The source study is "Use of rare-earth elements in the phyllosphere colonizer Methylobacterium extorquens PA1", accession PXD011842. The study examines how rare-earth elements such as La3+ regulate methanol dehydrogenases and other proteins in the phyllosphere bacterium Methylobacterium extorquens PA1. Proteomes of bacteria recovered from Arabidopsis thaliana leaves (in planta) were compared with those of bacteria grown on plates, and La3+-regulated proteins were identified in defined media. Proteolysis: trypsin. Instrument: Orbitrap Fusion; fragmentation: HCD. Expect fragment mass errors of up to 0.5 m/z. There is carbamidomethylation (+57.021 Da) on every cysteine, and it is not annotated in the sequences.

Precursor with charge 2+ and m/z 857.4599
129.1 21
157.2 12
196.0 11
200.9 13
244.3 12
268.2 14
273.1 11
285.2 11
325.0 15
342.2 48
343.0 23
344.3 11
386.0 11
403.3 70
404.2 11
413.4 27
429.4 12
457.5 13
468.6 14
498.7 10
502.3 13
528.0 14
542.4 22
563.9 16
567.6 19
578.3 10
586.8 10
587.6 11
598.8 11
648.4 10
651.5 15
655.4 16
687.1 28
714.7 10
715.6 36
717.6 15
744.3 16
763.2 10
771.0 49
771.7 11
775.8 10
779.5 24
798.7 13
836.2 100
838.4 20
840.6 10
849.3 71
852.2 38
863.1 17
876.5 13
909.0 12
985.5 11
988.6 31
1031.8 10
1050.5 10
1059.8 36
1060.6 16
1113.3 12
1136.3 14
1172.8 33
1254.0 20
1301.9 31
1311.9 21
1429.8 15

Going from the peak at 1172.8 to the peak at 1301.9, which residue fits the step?
Difference 129.1, in line with glutamate (E) (residue mass 129.0).

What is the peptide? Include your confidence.
(+43.01)-LQGAEIAMINKVPMR (confidence 90%)

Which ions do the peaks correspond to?
y3+ +PMR (403.3), y4+ +V (502.3), y7++ +INK (429.4), y8+ +M (988.6), y9+ +A (1059.8), y10+ +I (1172.8), y11+ +E (1301.9), y11++ (651.5), y12++ +A (687.1), y13+ +G (1429.8), y13++ (715.6), y14++ +Q (779.5), b1+ +(+43.01)-L (157.2), b2+ +Q (285.2), b3+ +G (342.2), b4+ +A (413.4), b5+ +E (542.4), b6+ +I (655.4), b12+ (1311.9), y7-NH3+ or b8-NH3+ (840.6), y3+ isotope (404.2), y9+ isotope (1060.6)

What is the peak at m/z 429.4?
That peak, m/z 429.4, is y7++: the last 7 residues (INKVPMR), charge 2+.

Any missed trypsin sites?
1 skipped, after K11.